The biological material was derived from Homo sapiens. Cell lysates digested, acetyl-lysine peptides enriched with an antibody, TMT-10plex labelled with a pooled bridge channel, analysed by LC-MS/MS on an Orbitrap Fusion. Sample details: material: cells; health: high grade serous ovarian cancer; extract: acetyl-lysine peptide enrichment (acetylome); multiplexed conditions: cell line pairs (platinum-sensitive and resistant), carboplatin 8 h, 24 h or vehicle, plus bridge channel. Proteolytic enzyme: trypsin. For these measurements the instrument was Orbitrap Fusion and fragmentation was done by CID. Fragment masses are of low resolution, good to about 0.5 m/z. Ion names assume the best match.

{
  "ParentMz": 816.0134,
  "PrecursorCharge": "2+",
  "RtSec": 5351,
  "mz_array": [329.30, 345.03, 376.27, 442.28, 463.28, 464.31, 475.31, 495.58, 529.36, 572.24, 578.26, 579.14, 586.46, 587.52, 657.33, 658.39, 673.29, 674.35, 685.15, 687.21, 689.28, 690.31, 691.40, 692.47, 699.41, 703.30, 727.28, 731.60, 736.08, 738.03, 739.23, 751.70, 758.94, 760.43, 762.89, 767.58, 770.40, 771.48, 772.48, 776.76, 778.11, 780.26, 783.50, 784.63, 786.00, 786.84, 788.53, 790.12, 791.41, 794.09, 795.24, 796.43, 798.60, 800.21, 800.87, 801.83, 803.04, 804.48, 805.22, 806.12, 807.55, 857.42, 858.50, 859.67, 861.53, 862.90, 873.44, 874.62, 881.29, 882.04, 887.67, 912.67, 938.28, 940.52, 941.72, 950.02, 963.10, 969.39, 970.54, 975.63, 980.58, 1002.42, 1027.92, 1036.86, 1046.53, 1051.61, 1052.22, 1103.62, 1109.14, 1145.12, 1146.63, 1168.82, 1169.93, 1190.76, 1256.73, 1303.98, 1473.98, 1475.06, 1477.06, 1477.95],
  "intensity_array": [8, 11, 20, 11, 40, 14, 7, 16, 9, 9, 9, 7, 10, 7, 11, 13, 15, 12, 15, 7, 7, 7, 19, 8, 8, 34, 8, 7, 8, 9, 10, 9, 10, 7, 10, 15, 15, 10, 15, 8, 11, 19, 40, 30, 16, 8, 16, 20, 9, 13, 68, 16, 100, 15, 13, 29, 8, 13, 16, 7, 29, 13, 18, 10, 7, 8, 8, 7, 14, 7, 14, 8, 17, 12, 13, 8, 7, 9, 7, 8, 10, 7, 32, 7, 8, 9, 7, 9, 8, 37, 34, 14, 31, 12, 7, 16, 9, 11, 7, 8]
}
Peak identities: 376.27 is y1; 463.28 is y2; 578.26 is y3; 691.40 is y4; 861.53 is y5; 329.30 is b1; 442.28 is b2; 529.36 is b3; 586.46 is b4; 657.33 is b5; 770.40 is b6; 940.52 is b7; 1168.82 is b9; 912.67 is a7; 464.31 is y2 M+1; 692.47 is y4 M+1
Leading candidate: [TMT6plex]-VLSGALK[Acetyl]LDSK[TMT6plex]
Confidence: fairly confident
Modified residues: a TMT 6/10/11-plex tag on the N-terminus, acetylation on K7 and a TMT 6/10/11-plex tag on K11; Elemental formula: C68[13C]8H133N15[15N]2O21; Explained intensity: 15%; Backbone bonds with an ion: 10 of 10; From protein: Ethylmalonyl-CoA decarboxylase (ECHDC1, Q9NTX5); Neutral mass: 1630.012 Da